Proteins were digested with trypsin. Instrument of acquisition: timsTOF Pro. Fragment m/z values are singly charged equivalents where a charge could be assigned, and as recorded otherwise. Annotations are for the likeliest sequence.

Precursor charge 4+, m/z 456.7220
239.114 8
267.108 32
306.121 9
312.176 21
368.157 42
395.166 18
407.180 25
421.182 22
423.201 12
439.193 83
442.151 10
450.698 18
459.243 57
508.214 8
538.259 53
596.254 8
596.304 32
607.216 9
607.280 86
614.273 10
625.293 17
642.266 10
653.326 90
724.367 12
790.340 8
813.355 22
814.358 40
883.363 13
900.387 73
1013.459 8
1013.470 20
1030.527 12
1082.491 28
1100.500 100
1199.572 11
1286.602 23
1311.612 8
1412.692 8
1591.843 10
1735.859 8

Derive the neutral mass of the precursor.
1822.859 Da = 4 × (m/z − 1.00728).

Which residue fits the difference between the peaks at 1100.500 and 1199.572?
The residue matching the gap of 99.072 is valine (V), residue mass 99.068.

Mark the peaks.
{"y9": 1100.50, "y5": 653.33, "b6-H2O": 607.28, "b4": 439.19, "y7": 900.39, "y3": 459.24, "b5": 538.26, "b3": 368.16, "y4": 596.30, "b2": 267.11, "y9-H2O": 1082.49, "y6^2": 407.18, "y11": 1286.60, "b4-H2O": 421.18, "y6": 813.36, "y2": 312.18, "y8": 1013.47, "y7^2": 450.70, "b6": 625.29, "y7-NH3": 883.36, "b7": 724.37, "y10": 1199.57, "int(SC[Carbamidomethyl]GH)": 442.15, "a2": 239.11}

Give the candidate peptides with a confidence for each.
1. HETAVSVSLSC[Carbamidomethyl]GHFHR | firm